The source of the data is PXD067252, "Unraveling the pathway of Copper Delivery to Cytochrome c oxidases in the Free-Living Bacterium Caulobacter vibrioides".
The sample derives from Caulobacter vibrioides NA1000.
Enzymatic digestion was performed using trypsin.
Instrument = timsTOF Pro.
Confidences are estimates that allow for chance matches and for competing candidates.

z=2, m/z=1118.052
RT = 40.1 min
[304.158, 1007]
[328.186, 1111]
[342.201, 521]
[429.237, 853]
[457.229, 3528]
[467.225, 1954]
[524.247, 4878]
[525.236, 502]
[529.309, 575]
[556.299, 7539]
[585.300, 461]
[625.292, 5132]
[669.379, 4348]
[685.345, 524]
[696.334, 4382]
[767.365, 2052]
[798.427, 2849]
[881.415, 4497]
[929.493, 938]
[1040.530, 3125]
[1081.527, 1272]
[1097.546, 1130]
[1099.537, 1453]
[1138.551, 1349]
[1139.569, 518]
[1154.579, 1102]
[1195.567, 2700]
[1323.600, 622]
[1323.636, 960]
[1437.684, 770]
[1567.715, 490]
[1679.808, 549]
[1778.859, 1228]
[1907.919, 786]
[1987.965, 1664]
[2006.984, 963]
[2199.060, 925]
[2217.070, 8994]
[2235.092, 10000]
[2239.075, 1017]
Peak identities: y2+ = 304.158 | b3+ = 328.186 | IVE internal = 342.201 | a4+ = 429.237 | b4+ = 457.229 | y3+ = 467.225 | y4+ = 524.247 | b5+ = 556.299 | y5+ = 625.292 | b6+ = 669.379 | y6+ = 696.334 | y7+ = 767.365 | b7+ = 798.427 | y8+ = 881.415 | b9+ = 1040.530 | y10+ = 1081.527 | b10+ = 1097.546 | y11+ = 1138.551 | b11+ = 1154.579 | y12+ = 1195.567 | y13+ = 1323.636 | y14+ = 1437.684 | y16+ = 1679.808 | y17+ = 1778.859 | y18+ = 1907.919 | y19+ = 2006.984 | parent+ = 2235.092
Sequence: DIVEVIENQGGSINAATGYER 0.99
Modifications: none
Matched intensity: 79%
Backbone bonds with an ion: 17 of 20
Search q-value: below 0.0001
Protein match: Zinc protease (CCNA_03509, A0A0H3CBS2)
Taxon: Caulobacter vibrioides
Neutral mass: 2234.089 Da
Stretches of unproven order: D1-I2, S12-I13, E20-R21